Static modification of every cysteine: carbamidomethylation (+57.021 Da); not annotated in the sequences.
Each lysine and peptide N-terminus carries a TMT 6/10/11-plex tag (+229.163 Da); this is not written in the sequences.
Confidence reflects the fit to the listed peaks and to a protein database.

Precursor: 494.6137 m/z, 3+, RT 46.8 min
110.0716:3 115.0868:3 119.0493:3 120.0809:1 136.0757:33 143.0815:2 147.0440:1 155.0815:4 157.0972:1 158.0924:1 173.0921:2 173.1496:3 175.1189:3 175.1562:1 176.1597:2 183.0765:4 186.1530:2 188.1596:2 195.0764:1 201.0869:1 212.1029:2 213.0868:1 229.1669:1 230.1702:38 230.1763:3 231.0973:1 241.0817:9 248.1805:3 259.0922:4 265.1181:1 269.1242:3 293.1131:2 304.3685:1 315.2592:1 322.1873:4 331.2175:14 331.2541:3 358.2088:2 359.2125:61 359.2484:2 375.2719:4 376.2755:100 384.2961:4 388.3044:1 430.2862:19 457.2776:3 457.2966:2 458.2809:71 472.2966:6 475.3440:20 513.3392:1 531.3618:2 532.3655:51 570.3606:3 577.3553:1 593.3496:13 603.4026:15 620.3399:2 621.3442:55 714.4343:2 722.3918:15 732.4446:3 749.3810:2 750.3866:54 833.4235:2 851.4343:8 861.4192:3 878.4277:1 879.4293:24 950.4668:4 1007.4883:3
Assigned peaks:
376.2755,y1
458.2809,b2
359.2125,b1
621.3442,b3
750.3866,b4
532.3655,y3
230.1702,whole tag
136.0757,immonium Y
879.4293,b5
475.3440,y2
430.2862,a2
722.3918,a4
603.4026,y4
331.2175,a1
593.3496,a3
241.0817,int(EE-18)
851.4343,a5
259.0922,int(EE)
950.4668,b6
183.0765,int(EA-18)
1007.4883,b7
732.4446,y5
861.4192,b5-18
293.1131,int(YE)
173.0921,int(EA-28)
358.2088,y5-17^2+
359.2484,y1-17
714.4343,y5-18
157.0972,int(GV)
265.1181,int(YE-28)
231.0973,int(EE-28)
201.0869,int(EA)
Top hit: EVYEEAGVK
How sure: very high, 99%
Theoretical neutral mass: 1480.8179 Da
Error: +0.9 ppm
Cleavages seen: 8 of 8
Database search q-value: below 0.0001
Measured neutral mass: 1480.819 Da
Residues the ladder does not order: none

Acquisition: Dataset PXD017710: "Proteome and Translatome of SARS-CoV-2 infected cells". The sample is from Homo sapiens. Sample conditions: run type: fraction series; material: cells; fraction: 2. Protease used: trypsin. Instrument: Q Exactive HF, HCD.